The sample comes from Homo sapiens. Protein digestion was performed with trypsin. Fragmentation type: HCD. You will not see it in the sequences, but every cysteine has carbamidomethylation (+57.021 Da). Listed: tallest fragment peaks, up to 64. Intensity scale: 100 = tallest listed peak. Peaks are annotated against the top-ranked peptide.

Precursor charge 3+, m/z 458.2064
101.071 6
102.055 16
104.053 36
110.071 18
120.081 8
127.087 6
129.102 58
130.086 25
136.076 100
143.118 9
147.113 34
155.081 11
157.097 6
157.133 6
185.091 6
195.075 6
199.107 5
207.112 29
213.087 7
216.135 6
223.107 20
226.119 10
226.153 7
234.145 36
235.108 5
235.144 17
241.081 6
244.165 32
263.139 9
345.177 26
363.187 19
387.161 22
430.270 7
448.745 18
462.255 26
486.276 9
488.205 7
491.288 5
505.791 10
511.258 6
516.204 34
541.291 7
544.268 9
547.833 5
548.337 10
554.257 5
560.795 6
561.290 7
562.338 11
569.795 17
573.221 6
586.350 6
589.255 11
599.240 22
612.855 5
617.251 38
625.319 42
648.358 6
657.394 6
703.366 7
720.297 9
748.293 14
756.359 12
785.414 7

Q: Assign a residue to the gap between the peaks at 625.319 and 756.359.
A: The observed gap, 131.040, agrees with the residue mass of methionine (M), 131.040.

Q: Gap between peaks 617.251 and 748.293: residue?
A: The peaks are 131.042 apart, matching methionine (M) with residue mass 131.040.

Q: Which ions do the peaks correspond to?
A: Imm-E = 102.055; Imm-M = 104.053; y1-H2O = 129.102; y1-NH3 = 130.086; Imm-Y = 136.076; y1 = 147.113; y2-H2O = 216.135; y2 = 234.145; int YV-CO = 235.144; int YV = 263.139; y3-H2O = 345.177; y3 = 363.187; b3 = 387.161; y4 = 462.255; b4 = 516.204; a5 = 589.255; b5-H2O = 599.240; b5 = 617.251; y5 = 625.319; a6 = 720.297; b6 = 748.293; y6 = 756.359

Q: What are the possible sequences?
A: RDDETMYVESK (99%)

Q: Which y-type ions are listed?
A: y1, y2, y3, y4, y5 and y6.

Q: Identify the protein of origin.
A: Actin-related protein 2/3 complex subunit 2 (ARPC2, O15144), residues 147 to 157.

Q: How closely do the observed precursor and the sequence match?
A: From the calculated m/z, 458.2065, an error of -0.2 ppm follows.